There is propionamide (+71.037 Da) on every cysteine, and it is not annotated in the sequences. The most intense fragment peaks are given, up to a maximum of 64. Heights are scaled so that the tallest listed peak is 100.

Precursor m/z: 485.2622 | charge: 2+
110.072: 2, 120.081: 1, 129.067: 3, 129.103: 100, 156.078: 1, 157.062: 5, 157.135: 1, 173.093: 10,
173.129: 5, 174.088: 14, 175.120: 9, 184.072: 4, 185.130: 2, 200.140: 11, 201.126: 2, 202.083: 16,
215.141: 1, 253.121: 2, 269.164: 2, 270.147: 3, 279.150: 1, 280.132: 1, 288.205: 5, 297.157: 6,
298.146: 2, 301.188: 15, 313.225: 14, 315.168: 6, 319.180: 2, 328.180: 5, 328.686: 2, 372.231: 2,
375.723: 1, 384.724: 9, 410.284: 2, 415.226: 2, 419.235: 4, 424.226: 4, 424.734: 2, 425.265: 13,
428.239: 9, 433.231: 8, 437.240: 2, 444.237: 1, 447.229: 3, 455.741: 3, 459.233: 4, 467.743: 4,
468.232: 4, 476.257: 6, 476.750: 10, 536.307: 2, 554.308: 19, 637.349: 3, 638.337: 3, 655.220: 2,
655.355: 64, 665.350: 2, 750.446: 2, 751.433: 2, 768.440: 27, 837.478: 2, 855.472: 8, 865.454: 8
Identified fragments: 655.355 y5 | 768.440 y6 | 554.308 y4 | 202.083 b2 | 174.088 a2 | 425.265 y3 | 476.750 prec-NH3 2+ | 428.239 y7 2+ | 175.120 y1 | 384.724 y6 2+ | 855.472 y7 | 315.168 b3 | 476.257 prec-H2O 2+ | 297.157 b3-H2O | 288.205 y2 | 328.180 y5 2+ | 173.129 internal-SL-CO | 419.235 y7-H2O 2+ | 184.072 b2-H2O | 637.349 y5-H2O | 201.126 internal-SL | 110.072 immonium H | 319.180 y5-H2O 2+ | 215.141 internal-LT
Top candidate: NSLTEHLR
Certainty: 99%
Mods: none; Formula: C40H68N14O14; Calculated mass: 968.5039 Da; Precursor error: +6.1 ppm; Backbone bonds with an ion: 7 of 7; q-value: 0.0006; Precursor neutral mass: 968.510 Da; Specificity: one end was not made by the enzyme; Order not fixed by the main ion series: none

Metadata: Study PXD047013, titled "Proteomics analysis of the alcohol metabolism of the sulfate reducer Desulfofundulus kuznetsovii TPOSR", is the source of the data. Material from Desulfofundulus sp. TPOSR was analysed. Recorded for this sample: strain: TPOSR (DSM 110707); genome: GCF_011393055.1; material: cells; treatment: lactate (20 mM) as electron donor; time: mid-exponential phase. The digesting enzyme was trypsin. Measured on Orbitrap Exploris 480 (HCD).